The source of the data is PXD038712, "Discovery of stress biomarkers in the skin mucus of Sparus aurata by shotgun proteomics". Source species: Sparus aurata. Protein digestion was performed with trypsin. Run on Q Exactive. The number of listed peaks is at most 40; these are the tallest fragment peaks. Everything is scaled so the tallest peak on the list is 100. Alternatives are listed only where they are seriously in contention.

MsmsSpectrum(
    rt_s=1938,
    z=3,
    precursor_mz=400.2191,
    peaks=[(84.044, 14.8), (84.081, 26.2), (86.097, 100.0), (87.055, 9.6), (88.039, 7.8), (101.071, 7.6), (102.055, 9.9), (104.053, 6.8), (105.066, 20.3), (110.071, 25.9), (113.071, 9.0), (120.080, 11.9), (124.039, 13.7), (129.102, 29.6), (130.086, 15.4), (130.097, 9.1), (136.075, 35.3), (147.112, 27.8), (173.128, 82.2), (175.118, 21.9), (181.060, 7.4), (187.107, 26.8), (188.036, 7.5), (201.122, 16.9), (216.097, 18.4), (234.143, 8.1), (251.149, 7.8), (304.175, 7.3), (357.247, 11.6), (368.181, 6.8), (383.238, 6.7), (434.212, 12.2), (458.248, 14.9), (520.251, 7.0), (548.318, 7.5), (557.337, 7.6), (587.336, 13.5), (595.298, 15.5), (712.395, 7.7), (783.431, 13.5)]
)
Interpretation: SLSQASELHVK, probability 99%
Theoretical neutral mass: 1197.6354 Da | Error: +0.1 ppm | Explained intensity: 58% | Cleavages seen: 5 of 10 | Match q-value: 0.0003 | Source protein: CAP-Gly domain containing linker protein 1 (CLIP1, A0A671VVG4) | Protein's organism: Sparus aurata | Order not fixed by the main ion series: S1-L2, S3-Q4, S6-L8, H9-V10
Peak labels: 84.04 = imm E-H2O; 84.08 = imm K-NH3; 86.10 = imm L/I; 101.07 = imm Q; 102.06 = imm E; 110.07 = imm H; 129.10 = y1-H2O; 130.09 = y1-NH3; 147.11 = y1; 173.13 = a2; 201.12 = b2; 216.10 = internal-SQ; 251.15 = internal-LH; 383.24 = y3; 712.40 = y6; 783.43 = y7